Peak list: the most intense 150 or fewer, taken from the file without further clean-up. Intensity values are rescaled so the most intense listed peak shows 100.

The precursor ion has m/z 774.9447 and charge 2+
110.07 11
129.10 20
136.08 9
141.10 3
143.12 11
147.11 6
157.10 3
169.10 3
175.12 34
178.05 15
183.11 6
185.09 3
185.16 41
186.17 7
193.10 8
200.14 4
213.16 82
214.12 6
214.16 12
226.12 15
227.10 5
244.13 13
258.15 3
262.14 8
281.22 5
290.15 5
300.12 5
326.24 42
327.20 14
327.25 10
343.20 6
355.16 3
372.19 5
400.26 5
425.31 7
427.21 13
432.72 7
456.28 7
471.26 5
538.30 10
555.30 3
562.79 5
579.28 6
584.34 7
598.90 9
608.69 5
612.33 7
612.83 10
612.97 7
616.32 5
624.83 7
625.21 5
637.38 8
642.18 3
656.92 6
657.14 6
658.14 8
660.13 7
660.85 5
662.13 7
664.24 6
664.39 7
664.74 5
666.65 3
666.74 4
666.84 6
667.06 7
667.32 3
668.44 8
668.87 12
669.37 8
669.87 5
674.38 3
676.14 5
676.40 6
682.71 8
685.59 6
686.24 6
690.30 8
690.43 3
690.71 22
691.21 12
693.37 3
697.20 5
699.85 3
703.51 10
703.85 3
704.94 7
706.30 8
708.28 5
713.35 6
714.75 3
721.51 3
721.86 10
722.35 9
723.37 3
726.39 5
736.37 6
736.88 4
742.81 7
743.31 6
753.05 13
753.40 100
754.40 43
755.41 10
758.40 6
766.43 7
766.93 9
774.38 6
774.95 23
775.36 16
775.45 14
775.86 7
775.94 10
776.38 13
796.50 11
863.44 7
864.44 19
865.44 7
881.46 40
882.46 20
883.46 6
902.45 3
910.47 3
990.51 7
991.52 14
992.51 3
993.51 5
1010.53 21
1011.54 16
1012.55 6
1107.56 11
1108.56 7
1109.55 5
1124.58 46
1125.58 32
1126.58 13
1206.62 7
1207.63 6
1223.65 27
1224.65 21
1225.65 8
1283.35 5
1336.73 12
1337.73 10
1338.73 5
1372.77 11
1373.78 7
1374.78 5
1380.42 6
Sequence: not identified
Observed mass: 1547.875 Da

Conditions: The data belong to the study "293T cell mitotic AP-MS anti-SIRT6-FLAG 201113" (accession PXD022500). The biological material was derived from Homo sapiens. The sample: strain: HEK293T; material: cells; treatment: paclitaxel (mitotic arrest); time: mitosis; medium: DMEM with 10% fetal bovine serum; extract: anti-FLAG immunoprecipitation, in-gel digest. Proteolysis was carried out with trypsin. Spectra were recorded on Q Exactive HF using HCD fragmentation.